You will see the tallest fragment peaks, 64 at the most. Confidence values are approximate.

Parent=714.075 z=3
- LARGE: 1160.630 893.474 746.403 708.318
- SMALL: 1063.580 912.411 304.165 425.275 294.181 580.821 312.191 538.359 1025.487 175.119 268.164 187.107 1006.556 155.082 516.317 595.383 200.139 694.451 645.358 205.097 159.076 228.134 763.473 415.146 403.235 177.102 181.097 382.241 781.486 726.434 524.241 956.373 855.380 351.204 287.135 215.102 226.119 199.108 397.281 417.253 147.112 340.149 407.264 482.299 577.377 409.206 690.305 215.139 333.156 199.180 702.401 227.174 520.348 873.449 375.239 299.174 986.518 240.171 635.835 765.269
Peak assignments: 155.082 is int(PG), 159.076 is int(SA), 175.119 is y1, 181.097 is b2-18, 187.107 is int(VS), 199.108 is b2, 199.180 is int(IL-28), 215.139 is int(TI), 226.119 is int(QP), 227.174 is int(IL), 268.164 is int(PGL), 287.135 is int(SAQ), 294.181 is b3-18, 312.191 is b3, 397.281 is a4, 407.264 is b4-18, 425.275 is b4, 516.317 is y4, 520.348 is b5-18, 538.359 is b5, 577.377 is b6-18, 580.821 is y10^2, 595.383 is b6, 635.835 is y11-18^2, 645.358 is y5, 694.451 is b7, 746.403 is y6, 763.473 is b8-18, 781.486 is b8, 893.474 is y7, 1006.556 is y8, 1063.580 is y9, 1160.630 is y10
Possible peptides:
#1 PTILIGVSAQPGLFTEEVIR (0.99)
Calculated monoisotopic mass: 2139.1940 Da
Explained intensity: 69%
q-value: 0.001
Source protein: NAD-dependent malic enzyme (maeA, Q6MJE4)
Location: 383-402
Organism: Bdellovibrio bacteriovorus
Stretches of unproven order: P1-T2, A9-Q10, E17-I19

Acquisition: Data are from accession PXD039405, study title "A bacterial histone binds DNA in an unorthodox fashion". The sample: organism: Bdellovibrio bacteriovorus; material: cells; extract: whole cell extract; method: Q Exactive, HCD, 120 min gradient. The digestion used trypsin. The method of fragmentation was HCD.